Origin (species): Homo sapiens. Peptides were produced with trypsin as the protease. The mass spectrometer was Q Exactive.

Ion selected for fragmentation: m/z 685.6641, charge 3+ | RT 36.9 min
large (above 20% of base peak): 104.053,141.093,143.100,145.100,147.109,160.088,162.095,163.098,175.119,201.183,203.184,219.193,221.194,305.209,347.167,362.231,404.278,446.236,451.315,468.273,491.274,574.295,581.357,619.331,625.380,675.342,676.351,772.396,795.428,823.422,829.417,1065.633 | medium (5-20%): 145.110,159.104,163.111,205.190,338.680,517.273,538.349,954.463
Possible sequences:
* [iTRAQ8plex]-GEQGFMGNTGPTGAVGDR, confident
Formula: C78[13C]7H135N26[15N]O30S
Monoisotopic mass: 2053.9794 Da
Explained intensity: 47%
Bonds covered: 14 of 17
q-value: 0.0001
Protein match: Collagen alpha-2(IV) chain (COL4A2, P08572)
Protein positions: 1350-1367
Measured neutral mass: 2053.970 Da
What each peak is: 676.35 -> b4; 175.12 -> y1; 823.42 -> b5; 772.40 -> y8; 491.27 -> b2; 829.42 -> y9; 574.30 -> y6; 795.43 -> a5; 675.34 -> y7; 619.33 -> b3; 104.05 -> imm. M; 362.23 -> b1; 347.17 -> y3; 446.24 -> y4; 954.46 -> b6; 517.27 -> y5